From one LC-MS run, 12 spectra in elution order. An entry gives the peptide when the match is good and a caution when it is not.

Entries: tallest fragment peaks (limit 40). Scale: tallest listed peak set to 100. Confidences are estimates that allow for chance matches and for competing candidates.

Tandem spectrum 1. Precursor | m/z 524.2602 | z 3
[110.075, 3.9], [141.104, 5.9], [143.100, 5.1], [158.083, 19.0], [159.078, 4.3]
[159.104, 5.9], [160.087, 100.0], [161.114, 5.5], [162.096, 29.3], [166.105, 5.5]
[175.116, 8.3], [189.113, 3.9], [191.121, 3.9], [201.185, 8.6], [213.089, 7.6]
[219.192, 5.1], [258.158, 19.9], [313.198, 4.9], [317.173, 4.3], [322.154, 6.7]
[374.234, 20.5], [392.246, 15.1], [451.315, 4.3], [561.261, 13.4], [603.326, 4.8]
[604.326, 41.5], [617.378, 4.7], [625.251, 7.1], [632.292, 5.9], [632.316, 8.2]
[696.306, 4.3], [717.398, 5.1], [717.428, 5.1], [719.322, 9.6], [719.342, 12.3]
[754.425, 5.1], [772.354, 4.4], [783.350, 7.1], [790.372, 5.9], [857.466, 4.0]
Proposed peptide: [iTRAQ8plex]-SPDIASASTDM[Oxidation]R
Chance of being right: 0.99
Share of listed intensity explained: 29% | Bonds covered: 7 of 11 | Stretches of unproven order: P2-D3, A5-S6, S8-D10
Fragment assignments: 175.116 [y1 +R], 322.154 [y2 +M[Oxidation]], 625.251 [y5 +STD], 696.306 [y6 +A], 392.246 [b1 +[iTRAQ8plex]-S], 604.326 [b3 +PD], 717.398 [b4 +I], 258.158 [y2-64], 561.261 [y5-64], 790.372 [y8-64], 857.466 [b6-18]

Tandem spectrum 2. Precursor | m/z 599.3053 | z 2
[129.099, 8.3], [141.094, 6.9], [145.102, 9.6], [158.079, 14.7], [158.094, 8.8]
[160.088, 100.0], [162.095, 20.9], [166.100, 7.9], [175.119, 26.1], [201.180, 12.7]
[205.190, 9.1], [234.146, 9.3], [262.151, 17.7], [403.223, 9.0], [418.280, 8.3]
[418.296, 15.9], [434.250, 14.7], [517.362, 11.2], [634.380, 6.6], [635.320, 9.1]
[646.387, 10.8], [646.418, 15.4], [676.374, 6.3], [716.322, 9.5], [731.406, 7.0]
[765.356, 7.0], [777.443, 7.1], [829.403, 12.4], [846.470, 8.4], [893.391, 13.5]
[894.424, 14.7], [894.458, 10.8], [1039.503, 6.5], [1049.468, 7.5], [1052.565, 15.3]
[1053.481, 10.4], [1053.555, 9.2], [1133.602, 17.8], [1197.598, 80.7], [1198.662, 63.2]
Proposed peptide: [iTRAQ8plex]-EELMESR
Chance of being right: 0.90
Share of listed intensity explained: 13% | Bonds covered: 5 of 6 | Stretches of unproven order: M4-E5
Fragment assignments: 175.119 [y1 +R], 262.151 [y2 +S], 635.320 [y5 +LME], 434.250 [b1 +[iTRAQ8plex]-E], 676.374 [b3 +EL], 158.094 [y1-17]

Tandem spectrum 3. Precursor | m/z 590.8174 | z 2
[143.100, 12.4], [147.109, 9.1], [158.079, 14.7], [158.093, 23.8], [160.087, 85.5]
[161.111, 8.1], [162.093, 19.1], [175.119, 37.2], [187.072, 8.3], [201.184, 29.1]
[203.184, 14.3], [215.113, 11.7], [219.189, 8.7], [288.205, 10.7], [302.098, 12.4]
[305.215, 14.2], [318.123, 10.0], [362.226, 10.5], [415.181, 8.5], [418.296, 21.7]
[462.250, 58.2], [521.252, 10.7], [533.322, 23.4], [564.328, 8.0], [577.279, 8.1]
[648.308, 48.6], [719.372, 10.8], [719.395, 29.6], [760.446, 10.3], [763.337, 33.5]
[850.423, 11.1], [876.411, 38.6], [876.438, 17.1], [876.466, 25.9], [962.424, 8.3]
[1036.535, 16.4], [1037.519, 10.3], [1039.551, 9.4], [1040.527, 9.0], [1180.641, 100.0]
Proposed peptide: [iTRAQ8plex]-IDADMVGR
Chance of being right: 0.99
Share of listed intensity explained: 39% | Bonds covered: 6 of 7 | Stretches of unproven order: V6-G7
Fragment assignments: 175.119 [y1 +R], 462.250 [y4 +MVG], 577.279 [y5 +D], 648.308 [y6 +A], 763.337 [y7 +D], 418.296 [b1 +[iTRAQ8plex]-I], 533.322 [b2 +D], 719.395 [b4 +AD], 850.423 [b5 +M], 158.093 [y1-17], 215.113 [y2-17], 302.098 [int DAD], 305.215 [tag ion]

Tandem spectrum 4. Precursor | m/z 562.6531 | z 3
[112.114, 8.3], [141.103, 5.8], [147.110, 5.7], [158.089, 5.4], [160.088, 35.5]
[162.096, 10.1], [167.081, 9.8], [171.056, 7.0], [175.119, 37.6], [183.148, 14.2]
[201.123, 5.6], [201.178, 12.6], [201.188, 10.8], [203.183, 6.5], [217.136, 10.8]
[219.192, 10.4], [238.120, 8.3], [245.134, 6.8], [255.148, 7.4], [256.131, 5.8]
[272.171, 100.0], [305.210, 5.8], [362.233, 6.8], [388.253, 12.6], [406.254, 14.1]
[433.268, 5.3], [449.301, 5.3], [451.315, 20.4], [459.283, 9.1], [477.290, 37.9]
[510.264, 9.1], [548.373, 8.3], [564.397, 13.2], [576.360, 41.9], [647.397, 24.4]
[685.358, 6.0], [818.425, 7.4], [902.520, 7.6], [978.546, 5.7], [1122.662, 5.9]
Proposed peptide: [iTRAQ8plex]-TAVAPSAVNLADPR
Chance of being right: 0.99
Share of listed intensity explained: 54% | Bonds covered: 8 of 13 | Stretches of unproven order: P5-A7, N9-D12
Fragment assignments: 175.119 [y1 +R], 272.171 [y2 +P], 685.358 [y6], 406.254 [b1 +[iTRAQ8plex]-T], 477.290 [b2 +A], 576.360 [b3 +V], 647.397 [b4 +A], 902.520 [b7 +PSA], 158.089 [y1-17], 255.148 [y2-17], 459.283 [b2-18], 449.301 [a2], 548.373 [a3], 305.210 [tag ion]

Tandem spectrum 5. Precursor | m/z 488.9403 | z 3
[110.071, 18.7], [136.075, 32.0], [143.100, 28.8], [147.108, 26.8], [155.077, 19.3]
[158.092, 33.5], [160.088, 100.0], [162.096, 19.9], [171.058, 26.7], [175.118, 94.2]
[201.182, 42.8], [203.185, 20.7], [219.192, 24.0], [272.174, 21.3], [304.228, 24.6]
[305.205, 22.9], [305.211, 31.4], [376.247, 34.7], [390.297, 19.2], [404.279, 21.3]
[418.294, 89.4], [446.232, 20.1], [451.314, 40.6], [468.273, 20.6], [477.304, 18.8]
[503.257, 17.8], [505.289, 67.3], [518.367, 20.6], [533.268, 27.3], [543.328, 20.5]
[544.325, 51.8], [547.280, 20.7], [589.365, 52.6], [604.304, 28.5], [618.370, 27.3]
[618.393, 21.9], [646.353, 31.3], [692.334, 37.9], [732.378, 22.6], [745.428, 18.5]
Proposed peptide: [iTRAQ8plex]-VGQMVISGVDR
Chance of being right: 0.99
Share of listed intensity explained: 25% | Bonds covered: 7 of 10 | Stretches of unproven order: G2-Q3, G8-D10
Fragment assignments: 175.118 [y1 +R], 446.232 [y4 +GVD], 533.268 [y5 +S], 646.353 [y6 +I], 745.428 [y7 +V], 404.279 [b1 +[iTRAQ8plex]-V], 589.365 [b3 +GQ], 158.092 [y1-17], 305.211 [tag ion]

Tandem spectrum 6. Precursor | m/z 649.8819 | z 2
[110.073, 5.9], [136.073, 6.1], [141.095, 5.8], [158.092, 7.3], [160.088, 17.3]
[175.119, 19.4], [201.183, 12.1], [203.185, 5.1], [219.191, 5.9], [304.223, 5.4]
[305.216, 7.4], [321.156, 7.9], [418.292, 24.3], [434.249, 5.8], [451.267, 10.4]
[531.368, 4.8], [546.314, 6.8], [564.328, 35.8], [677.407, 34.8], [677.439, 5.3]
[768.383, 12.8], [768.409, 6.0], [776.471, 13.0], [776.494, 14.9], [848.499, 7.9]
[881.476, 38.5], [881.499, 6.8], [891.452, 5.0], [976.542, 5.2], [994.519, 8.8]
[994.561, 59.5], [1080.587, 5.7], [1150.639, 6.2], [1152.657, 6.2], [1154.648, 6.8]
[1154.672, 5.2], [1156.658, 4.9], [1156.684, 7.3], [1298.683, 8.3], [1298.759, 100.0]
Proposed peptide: [iTRAQ8plex]-IITSELYR
Chance of being right: 0.99
Share of listed intensity explained: 42% | Bonds covered: 4 of 7 | Stretches of unproven order: T3-E5, L6-Y7
Fragment assignments: 175.119 [y1 +R], 451.267 [y3 +LY], 768.383 [y6 +TSE], 881.476 [y7 +I], 418.292 [b1 +[iTRAQ8plex]-I], 848.499 [b5], 158.092 [y1-17], 321.156 [y2-17], 1298.759 [prec], 136.073 [imm(Y)]

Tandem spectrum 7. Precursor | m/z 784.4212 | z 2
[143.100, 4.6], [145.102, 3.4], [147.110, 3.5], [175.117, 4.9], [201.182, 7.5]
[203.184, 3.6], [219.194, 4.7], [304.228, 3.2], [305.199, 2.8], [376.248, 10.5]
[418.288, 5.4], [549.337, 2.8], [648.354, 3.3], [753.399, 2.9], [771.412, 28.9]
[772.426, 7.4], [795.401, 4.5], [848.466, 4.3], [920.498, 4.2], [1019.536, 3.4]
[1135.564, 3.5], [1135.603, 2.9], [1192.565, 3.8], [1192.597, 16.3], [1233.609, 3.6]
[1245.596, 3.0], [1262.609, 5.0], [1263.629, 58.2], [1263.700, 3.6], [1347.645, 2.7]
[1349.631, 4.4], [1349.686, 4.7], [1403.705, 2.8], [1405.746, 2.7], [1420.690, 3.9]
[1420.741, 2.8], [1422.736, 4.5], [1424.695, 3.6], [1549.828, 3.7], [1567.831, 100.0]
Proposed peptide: [iTRAQ8plex]-AGGTESIVAAMTR
Chance of being right: 0.90
Share of listed intensity explained: 42% | Bonds covered: 5 of 12 | Stretches of unproven order: G3-E5, S6-I7, V8-T12
Fragment assignments: 175.117 [y1 +R], 648.354 [y6], 848.466 [y8 +SI], 1135.564 [y11 +GTE], 1192.597 [y12 +G], 376.248 [b1 +[iTRAQ8plex]-A], 920.498 [b7], 1567.831 [prec]

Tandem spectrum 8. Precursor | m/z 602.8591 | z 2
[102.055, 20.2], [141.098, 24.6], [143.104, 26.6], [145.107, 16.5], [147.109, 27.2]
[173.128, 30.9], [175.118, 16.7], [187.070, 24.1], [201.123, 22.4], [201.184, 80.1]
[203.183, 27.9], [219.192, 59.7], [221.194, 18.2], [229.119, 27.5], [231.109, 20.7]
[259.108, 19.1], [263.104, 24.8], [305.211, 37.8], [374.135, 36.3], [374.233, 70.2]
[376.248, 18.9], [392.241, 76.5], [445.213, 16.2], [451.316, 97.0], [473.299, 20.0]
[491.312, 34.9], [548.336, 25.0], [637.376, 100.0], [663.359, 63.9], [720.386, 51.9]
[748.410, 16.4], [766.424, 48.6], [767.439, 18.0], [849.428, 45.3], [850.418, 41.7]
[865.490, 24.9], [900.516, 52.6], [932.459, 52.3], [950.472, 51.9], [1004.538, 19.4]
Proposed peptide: [iTRAQ8plex]-AAVEELLR
Chance of being right: 0.60
Fragment assignments: 175.118 [y1 +R], 376.248 [b1 +[iTRAQ8plex]-A], 102.055 [imm(E)], 305.211 [tag ion]

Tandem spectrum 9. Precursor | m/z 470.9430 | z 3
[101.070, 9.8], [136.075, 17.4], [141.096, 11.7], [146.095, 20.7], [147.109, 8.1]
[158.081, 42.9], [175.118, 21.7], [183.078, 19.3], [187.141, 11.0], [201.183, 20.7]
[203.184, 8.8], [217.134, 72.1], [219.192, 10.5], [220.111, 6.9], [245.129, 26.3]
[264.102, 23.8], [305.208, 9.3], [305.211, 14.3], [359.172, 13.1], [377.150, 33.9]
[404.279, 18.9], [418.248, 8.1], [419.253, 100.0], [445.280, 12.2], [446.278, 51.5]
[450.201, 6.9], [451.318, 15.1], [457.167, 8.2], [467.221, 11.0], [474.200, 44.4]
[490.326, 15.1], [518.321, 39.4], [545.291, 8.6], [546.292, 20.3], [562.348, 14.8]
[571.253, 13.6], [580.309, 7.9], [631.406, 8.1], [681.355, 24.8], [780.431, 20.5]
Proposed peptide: [iTRAQ8plex]-NVLVTLYER
Chance of being right: 0.99
Share of listed intensity explained: 34% | Bonds covered: 7 of 8 | Stretches of unproven order: Y7-E8
Fragment assignments: 175.118 [y1 +R], 467.221 [y3 +YE], 580.309 [y4 +L], 681.355 [y5 +T], 780.431 [y6 +V], 419.253 [b1 +[iTRAQ8plex]-N], 518.321 [b2 +V], 631.406 [b3 +L], 450.201 [y3-17], 490.326 [a2], 136.075 [imm(Y)], 305.211 [tag ion]

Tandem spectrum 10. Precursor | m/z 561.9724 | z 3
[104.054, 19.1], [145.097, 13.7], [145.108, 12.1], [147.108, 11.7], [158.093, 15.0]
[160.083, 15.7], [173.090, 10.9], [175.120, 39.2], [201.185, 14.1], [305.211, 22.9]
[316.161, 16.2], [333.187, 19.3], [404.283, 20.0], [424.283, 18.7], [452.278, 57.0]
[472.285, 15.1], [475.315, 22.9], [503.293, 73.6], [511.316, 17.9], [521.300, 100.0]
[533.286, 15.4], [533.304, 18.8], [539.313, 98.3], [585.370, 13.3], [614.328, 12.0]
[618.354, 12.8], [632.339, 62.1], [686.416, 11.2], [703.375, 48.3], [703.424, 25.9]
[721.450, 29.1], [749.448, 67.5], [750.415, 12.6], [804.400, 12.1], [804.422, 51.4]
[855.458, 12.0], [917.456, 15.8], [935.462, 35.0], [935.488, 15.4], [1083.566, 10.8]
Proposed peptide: [iTRAQ8plex]-FSPLMTAEGLGTR
Chance of being right: 0.99
Share of listed intensity explained: 72% | Bonds covered: 9 of 12 | Stretches of unproven order: P3-L4, G9-L10, G11-T12
Fragment assignments: 175.120 [y1 +R], 333.187 [y3 +GT], 503.293 [y5 +GL], 632.339 [y6 +E], 703.375 [y7 +A], 804.422 [y8 +T], 935.462 [y9 +M], 452.278 [b1 +[iTRAQ8plex]-F], 539.313 [b2 +S], 749.448 [b4 +PL], 158.093 [y1-17], 316.161 [y3-17], 614.328 [y6-18], 917.456 [y9-18], 521.300 [b2-18], 618.354 [b3-18], 424.283 [a1], 511.316 [a2], 104.054 [imm(M)], 305.211 [tag ion]

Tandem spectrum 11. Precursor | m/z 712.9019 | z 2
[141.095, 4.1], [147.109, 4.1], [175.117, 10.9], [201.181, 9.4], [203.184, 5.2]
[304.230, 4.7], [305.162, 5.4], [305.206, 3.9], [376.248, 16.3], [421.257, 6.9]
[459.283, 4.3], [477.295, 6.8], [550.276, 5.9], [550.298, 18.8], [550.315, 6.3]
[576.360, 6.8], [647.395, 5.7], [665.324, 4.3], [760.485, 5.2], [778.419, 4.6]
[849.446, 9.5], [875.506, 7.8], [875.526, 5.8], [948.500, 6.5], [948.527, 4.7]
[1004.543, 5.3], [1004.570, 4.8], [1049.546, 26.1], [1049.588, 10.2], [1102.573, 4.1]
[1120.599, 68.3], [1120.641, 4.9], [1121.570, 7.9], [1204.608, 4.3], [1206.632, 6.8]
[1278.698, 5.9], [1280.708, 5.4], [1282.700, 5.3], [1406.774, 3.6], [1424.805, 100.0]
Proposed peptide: [iTRAQ8plex]-ATVALDEVFR
Chance of being right: 0.99
Share of listed intensity explained: 57% | Bonds covered: 8 of 9 | Stretches of unproven order: V8-F9
Fragment assignments: 175.117 [y1 +R], 421.257 [y3 +VF], 550.298 [y4 +E], 665.324 [y5 +D], 778.419 [y6 +L], 849.446 [y7 +A], 948.527 [y8 +V], 1049.546 [y9 +T], 376.248 [b1 +[iTRAQ8plex]-A], 477.295 [b2 +T], 576.360 [b3 +V], 647.395 [b4 +A], 760.485 [b5 +L], 875.506 [b6 +D], 1004.570 [b7 +E], 305.162 [y2-17], 459.283 [b2-18], 1424.805 [prec]

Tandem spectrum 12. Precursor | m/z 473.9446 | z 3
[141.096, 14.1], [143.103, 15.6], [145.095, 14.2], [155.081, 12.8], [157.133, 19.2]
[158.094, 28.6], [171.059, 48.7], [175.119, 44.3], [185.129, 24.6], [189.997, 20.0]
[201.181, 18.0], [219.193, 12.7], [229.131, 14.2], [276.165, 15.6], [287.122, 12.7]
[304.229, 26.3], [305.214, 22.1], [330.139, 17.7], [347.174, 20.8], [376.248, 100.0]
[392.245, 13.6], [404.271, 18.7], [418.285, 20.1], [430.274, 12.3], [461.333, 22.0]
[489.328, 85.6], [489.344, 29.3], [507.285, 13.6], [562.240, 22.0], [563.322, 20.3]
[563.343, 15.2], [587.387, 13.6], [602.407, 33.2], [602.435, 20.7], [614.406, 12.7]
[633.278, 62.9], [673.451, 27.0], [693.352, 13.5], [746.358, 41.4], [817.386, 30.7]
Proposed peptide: [iTRAQ8plex]-MAEGLALALAR
Chance of being right: 0.90
Share of listed intensity explained: 16% | Bonds covered: 5 of 10 | Stretches of unproven order: M1-A2, E3-G4, A6-L7, A8-A10
Fragment assignments: 175.119 [y1 +R], 430.274 [y4 +ALA], 614.406 [y6 +AL], 507.285 [b2 +[iTRAQ8plex]-MA], 693.352 [b4 +EG], 158.094 [y1-17], 229.131 [y2-17], 305.214 [tag ion]

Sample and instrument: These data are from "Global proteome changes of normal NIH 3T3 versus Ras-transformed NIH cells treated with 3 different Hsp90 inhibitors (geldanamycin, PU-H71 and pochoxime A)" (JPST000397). Sample organism: Mus musculus. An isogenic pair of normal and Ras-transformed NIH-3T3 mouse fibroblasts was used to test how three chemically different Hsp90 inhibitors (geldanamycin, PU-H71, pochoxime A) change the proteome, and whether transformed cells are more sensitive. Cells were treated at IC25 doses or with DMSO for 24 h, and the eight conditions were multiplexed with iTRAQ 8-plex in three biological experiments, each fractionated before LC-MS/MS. Sample details: material: cultured fibroblast cells; time: 24 h treatment; medium: DMEM with 10% fetal bovine serum; mixed in run: normal NIH-3T3 and Ras-transformed NIH-3T3 cells treated with vehicle (DMSO), geldanamycin, PU-H71 or pochoxime A. The peptides result from digestion with trypsin. Instrument for these spectra: TripleTOF 5600.